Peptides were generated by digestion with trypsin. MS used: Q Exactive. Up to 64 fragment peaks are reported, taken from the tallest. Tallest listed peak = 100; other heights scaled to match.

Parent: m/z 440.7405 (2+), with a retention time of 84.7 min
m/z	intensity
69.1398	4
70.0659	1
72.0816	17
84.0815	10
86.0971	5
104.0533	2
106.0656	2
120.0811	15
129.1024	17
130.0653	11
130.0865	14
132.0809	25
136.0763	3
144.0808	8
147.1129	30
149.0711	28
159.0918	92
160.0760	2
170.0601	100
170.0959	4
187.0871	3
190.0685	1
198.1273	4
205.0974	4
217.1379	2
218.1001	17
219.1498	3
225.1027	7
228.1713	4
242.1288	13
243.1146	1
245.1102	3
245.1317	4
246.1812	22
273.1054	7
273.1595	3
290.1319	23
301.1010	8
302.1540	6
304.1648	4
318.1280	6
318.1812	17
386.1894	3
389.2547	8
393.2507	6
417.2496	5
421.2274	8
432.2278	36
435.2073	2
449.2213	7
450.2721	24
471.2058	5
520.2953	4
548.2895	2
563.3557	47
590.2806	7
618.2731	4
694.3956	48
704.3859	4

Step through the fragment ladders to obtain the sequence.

Neutral mass 879.466 Da (precursor m/z 440.7405, 2+).

y series, C-terminal end first, starting from the mass of water plus a proton (19.018):
y1 147.1129: +128.0951 = K
y2 246.1812: +99.0683 = V
y3 393.2507: +147.0695 = F
y4 450.2721: +57.0214 = G
y5 563.3557: +113.0836 = L/I
y6 694.3956: +131.0399 = M
Delta (MH+ - last y): 186.08 = W

The matched peptide is WMLGFVK, calculated mass 879.468 Da. Note that the steps do not separate L from I.

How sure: 99%
Annotated peaks: 159.0918 W immonium; 694.3956 y6; 563.3557 y5; 432.2278 parent-NH3++; 147.1129 y1; 450.2721 y4; 290.1319 a2; 246.1812 y2; 129.1024 y1-H2O; 318.1812 int LGF; 72.0816 V immonium; 120.0811 F immonium; 130.0865 y1-NH3; 84.0815 K-NH3 immonium; 449.2213 int MLGF; 302.1540 int MLG; 393.2507 y3; 318.1280 b2; 417.2496 int LGFV; 86.0971 L/I immonium; 205.0974 int GF; 304.1648 int GFV; 245.1317 int ML; 228.1713 y2-H2O; 104.0533 M immonium; 217.1379 int ML-CO